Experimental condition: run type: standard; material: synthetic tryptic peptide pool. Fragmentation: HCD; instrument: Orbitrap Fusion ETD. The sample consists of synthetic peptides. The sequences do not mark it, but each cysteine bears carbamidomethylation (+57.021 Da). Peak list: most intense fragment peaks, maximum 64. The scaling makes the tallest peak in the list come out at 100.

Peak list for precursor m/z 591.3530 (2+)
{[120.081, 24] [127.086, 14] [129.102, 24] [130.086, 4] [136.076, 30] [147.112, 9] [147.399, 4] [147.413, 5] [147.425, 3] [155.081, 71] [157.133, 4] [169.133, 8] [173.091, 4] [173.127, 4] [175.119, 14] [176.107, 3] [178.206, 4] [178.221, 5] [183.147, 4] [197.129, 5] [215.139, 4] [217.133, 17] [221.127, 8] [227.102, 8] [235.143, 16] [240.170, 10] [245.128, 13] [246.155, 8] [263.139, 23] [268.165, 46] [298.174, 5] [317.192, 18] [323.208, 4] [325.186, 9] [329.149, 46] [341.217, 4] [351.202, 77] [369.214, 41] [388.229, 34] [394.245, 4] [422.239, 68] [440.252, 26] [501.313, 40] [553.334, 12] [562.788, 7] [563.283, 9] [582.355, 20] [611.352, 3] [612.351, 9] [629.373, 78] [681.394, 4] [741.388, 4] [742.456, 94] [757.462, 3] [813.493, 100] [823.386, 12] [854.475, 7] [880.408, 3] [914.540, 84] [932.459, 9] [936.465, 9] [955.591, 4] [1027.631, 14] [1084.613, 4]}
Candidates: {"(+26.02)-AGLTALQLAAAR": 0.90}
Precursor mass error: -1.1 ppm; Cleavages seen: 10 of 11; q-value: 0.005
Fragment annotation: a2 at 127.086 | b2 at 155.081 | internal TA at 173.091 | y1 at 175.119 | internal LT-H2O at 197.129 | internal LT at 215.139 | a3 at 240.170 | y2 at 246.155 | b3 at 268.165 | y3 at 317.192 | a4 at 341.217 | b4-H2O at 351.202 | b4 at 369.214 | y4 at 388.229 | b5-H2O at 422.239 | b5 at 440.252 | y5 at 501.313 | b6 at 553.334 | precursor-H2O++ at 582.355 | y6-NH3 at 612.351 | y6 at 629.373 | b7 at 681.394 | y7 at 742.456 | y8 at 813.493 | y9 at 914.540 | y10 at 1027.631